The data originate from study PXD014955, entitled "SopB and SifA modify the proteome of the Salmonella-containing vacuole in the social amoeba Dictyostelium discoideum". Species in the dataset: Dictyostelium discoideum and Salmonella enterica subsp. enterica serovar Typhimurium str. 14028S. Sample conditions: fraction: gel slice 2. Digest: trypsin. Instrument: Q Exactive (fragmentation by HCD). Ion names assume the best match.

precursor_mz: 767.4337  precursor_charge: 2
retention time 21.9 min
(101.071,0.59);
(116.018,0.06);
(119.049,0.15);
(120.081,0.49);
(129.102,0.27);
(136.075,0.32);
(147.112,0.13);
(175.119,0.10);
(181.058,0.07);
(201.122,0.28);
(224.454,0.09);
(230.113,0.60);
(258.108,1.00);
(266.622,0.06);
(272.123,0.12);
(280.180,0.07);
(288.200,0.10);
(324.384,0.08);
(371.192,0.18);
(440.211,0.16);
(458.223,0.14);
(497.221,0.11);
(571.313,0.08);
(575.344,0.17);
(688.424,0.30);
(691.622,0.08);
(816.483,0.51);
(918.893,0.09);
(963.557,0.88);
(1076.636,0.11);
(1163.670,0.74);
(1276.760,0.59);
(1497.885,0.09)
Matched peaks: 258.108 [b2], 963.557 [y8], 1163.670 [y10], 230.113 [a2], 101.071 [imm Q], 1276.760 [y11], 816.483 [y7], 120.081 [imm F], 688.424 [y6], 201.122 [LS internal], 371.192 [b3], 575.344 [y5], 440.211 [b4-H2O], 458.223 [b4], 1076.636 [y9], 175.119 [y1], 288.200 [y2], 571.313 [b5]
Hits: {"AE[+57.0215]LSLFQLSTVLR": "40%", "[+57.0215]-AELSLFQLSTVLR": "30%", "anything else": "30%"}
Positional isomers that this scan does not fully resolve.